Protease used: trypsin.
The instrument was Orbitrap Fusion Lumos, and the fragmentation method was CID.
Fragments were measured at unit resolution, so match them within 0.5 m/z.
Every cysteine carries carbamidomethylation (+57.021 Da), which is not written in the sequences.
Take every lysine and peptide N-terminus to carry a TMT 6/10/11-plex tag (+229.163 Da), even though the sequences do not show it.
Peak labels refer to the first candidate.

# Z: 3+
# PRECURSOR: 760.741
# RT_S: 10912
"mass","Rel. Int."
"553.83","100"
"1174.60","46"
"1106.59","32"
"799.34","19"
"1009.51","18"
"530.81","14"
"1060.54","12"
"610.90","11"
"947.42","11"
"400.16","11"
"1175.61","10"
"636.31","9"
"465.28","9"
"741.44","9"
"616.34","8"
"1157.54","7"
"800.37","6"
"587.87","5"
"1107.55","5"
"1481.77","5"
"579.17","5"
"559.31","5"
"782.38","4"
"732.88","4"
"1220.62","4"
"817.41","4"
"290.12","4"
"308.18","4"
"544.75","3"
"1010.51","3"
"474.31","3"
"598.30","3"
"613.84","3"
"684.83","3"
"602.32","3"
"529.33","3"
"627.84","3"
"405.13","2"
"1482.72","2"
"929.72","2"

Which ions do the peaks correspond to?
y2 (290.12), y7++ (400.16), y3 (405.13), b7++ (474.31), b3 (529.33), b8++ (530.81), y10-H2O++ (544.75), y10++ (553.83), b9++ (587.87), b4-H2O (598.30), y11++ (610.90), b4 (616.34), b10++ (636.31), b11++ (684.83), y7 (799.34), b16-H2O++ (929.72), b7 (947.42), y9 (1009.51), y9 13C (1010.51), b8 (1060.54), y10 (1106.59), y10 13C (1107.55), b9-NH3 (1157.54), b9 (1174.60), b9 13C (1175.61), y11 (1220.62), b12 (1481.77), b12 13C (1482.72)

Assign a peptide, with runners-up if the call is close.
GELSPSFLNPPLPPSIDDR - 99%